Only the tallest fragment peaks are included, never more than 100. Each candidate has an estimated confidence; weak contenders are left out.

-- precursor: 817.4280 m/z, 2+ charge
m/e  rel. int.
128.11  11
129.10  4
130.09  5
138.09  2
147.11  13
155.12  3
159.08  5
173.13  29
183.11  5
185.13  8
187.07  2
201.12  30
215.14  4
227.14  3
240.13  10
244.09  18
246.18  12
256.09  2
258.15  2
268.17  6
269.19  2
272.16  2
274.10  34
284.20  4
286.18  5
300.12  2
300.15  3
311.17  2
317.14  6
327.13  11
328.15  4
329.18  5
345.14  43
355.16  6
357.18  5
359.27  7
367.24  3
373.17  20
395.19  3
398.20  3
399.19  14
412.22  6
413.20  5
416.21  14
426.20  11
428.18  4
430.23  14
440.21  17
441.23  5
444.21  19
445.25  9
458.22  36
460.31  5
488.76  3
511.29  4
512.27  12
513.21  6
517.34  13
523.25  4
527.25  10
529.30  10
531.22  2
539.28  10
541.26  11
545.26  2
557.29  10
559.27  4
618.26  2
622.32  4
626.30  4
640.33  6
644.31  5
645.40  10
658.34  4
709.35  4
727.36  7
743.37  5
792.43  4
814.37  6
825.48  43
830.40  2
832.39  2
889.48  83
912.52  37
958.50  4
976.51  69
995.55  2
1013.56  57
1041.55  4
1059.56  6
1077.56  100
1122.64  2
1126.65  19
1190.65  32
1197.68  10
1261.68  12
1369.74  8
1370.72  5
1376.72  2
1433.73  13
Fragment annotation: 147.11 [y1], 246.18 [y2], 359.27 [y3], 460.31 [y4], 517.34 [y5], 645.40 [y6], 792.43 [y7], 889.48 [y8], 445.25 [y8++], 976.51 [y9], 488.76 [y9++], 1077.56 [y10], 539.28 [y10++], 1190.65 [y11], 1261.68 [y12], 1376.72 [y13], 1433.73 [y14], 201.12 [b2], 258.15 [b3], 373.17 [b4], 444.21 [b5], 557.29 [b6], 658.34 [b7], 129.10 [y1-H2O], 130.09 [y1-NH3], 825.48 [y8-CH4SO], 912.52 [y9-CH4SO], 958.50 [y9-H2O], 1013.56 [y10-CH4SO], 1059.56 [y10-H2O], 1126.65 [y11-CH4SO], 1197.68 [y12-CH4SO], 1369.74 [y14-CH4SO], 183.11 [b2-H2O], 240.13 [b3-H2O], 355.16 [b4-H2O], 426.20 [b5-H2O], 640.33 [b7-H2O], 727.36 [b8-H2O], 173.13 [a2], 416.21 [a5], 529.30 [a6], 159.08 [int. TG], 185.13 [int. AL], 187.07 [int. DA], 215.14 [int. LT], 244.09 [int. GDA], 256.09 [int. TGD-H2O], 268.17 [int. ALT-H2O], 272.16 [int. GTI], 274.10 [int. TGD], 286.18 [int. ALT], 300.15 [int. DAL], 345.14 [int. TGDA], 357.18 [int. GDAL], 531.22 [int. PM[+15.9949]QGT], 644.31 [int. PM[+15.9949]QGTI]
Candidate peptides:
1. VTGDALTSPM[+15.9949]QGTIVK, firm, 99%
Modified residues: oxidation on M10 | Formula: C69H120N18O25S | Theoretical neutral mass: 1632.8393 Da | Explained intensity: 78% | Protein match: biotin carboxylase (accC, Q0RRE8) | Measured neutral mass: 1632.841 Da

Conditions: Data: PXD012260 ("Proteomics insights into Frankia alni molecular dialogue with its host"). The sample was sourced from Frankia alni ACN14a. The enzyme used for digestion was trypsin. Tandem mass spectra were obtained on Q Exactive.